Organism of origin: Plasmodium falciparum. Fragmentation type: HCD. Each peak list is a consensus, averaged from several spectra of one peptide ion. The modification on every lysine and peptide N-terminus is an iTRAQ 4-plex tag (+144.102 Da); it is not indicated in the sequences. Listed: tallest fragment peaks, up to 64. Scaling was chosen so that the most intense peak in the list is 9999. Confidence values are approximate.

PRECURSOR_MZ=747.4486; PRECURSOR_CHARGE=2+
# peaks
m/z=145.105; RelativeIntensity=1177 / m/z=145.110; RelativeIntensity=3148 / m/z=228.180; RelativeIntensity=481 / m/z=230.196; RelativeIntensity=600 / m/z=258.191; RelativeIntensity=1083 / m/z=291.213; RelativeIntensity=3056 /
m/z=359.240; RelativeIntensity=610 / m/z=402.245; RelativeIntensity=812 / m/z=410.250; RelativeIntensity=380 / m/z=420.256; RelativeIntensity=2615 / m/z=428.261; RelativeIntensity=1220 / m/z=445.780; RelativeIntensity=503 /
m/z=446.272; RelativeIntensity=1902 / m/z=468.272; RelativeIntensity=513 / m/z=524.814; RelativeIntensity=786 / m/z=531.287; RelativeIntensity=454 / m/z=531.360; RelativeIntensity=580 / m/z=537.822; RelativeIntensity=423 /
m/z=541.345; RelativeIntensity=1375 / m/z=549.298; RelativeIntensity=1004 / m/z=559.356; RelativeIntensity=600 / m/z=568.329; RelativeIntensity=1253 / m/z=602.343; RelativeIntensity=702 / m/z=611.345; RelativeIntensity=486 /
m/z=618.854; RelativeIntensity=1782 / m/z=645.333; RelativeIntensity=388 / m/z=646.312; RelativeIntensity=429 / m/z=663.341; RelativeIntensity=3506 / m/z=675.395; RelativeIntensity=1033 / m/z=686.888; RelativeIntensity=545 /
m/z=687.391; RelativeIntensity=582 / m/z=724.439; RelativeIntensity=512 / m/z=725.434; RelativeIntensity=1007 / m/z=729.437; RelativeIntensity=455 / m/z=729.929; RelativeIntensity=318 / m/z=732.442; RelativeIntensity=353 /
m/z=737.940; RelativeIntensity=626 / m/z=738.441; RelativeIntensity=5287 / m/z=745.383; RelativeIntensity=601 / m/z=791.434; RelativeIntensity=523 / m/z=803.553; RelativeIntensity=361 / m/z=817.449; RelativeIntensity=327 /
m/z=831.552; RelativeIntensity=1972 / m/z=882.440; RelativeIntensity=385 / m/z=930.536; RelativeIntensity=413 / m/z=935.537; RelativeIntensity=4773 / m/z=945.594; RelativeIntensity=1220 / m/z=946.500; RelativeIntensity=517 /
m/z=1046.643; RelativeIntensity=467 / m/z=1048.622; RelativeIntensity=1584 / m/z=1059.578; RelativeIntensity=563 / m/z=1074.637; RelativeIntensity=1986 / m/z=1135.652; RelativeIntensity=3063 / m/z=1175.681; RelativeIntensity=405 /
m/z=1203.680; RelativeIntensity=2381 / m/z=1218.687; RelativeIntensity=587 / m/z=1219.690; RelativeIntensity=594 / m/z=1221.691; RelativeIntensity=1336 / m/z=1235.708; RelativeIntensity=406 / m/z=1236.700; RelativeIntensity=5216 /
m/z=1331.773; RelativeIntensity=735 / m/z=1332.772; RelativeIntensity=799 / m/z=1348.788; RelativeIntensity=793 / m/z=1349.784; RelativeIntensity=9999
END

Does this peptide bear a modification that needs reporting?
Nope.

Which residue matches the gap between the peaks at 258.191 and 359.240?
That is a gap of 101.049, so it matches threonine (T) (residue mass 101.048).

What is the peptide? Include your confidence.
LTSIKNEEK
ID confidence: firm

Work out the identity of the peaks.
145.110: cleaved tag; 230.196: a1; 258.191: b1; 291.213: y1; 359.240: b2; 402.245: y2-H2O; 420.256: y2; 428.261: b3-H2O; 446.272: b3; 468.272: y5 2+; 524.814: y6 2+; 531.287: y3-H2O; 531.360: a4; 537.822: b7 2+; 541.345: b4-H2O; 549.298: y3; 559.356: b4; 568.329: y7 2+; 602.343: b8 2+; 618.854: y8 2+; 645.333: y4-H2O; 646.312: y4-NH3; 663.341: y4; 738.441: p-H2O 2+; 803.553: a5; 831.552: b5; 935.537: y5; 945.594: b6; 1046.643: a7; 1048.622: y6; 1074.637: b7; 1135.652: y7; 1175.681: a8; 1203.680: b8; 1218.687: y8-H2O; 1219.690: y8-H2O M+1; 1236.700: y8

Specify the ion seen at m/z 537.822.
The ion b7 2+ accounts for m/z 537.822: the first 7 residues (LTSIKNE), charge 2+.